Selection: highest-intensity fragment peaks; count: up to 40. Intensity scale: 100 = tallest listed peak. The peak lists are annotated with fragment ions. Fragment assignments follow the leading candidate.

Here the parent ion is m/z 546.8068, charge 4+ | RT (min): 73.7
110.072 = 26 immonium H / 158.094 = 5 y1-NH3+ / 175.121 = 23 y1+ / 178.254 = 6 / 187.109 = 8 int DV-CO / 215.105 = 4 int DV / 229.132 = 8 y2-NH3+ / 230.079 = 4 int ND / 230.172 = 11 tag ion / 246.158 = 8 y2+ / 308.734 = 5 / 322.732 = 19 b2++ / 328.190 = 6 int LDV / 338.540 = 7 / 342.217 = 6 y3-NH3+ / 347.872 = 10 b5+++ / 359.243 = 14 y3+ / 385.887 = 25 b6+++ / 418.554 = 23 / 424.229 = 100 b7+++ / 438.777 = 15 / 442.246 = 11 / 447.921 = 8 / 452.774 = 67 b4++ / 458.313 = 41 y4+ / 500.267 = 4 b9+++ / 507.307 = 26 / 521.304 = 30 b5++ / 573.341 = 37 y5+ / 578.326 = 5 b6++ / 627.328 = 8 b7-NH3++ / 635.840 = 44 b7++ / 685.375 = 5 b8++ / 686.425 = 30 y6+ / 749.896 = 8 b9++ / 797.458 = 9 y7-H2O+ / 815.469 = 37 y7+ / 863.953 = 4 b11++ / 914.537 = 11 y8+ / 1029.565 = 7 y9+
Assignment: [TMT6plex]-GK[TMT6plex]PM[Dioxidation]HNDVELDVLAR
How sure: probable
Modified residues: a TMT 6/10/11-plex tag on the N-terminus, a TMT 6/10/11-plex tag on K2 and dioxidation on M4; Chemical formula: C88[13C]8H160N24[15N]2O29S; Explained intensity: 86%; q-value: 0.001; Protein: ATP-dependent zinc metalloprotease FtsH (ftsH, B8FZD0); Location: 342-356; Organism: Desulfitobacterium hafniense; Precursor neutral mass: 2183.198 Da; Order not shown by the fragments: G1-K2, P3-M4

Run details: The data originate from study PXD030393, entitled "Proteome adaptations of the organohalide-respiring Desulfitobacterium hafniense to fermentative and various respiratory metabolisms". In terms of species, the sample is from Desulfitobacterium hafniense DCB-2. Digestion enzyme: trypsin. Instrument and fragmentation method: Orbitrap Fusion Lumos, HCD.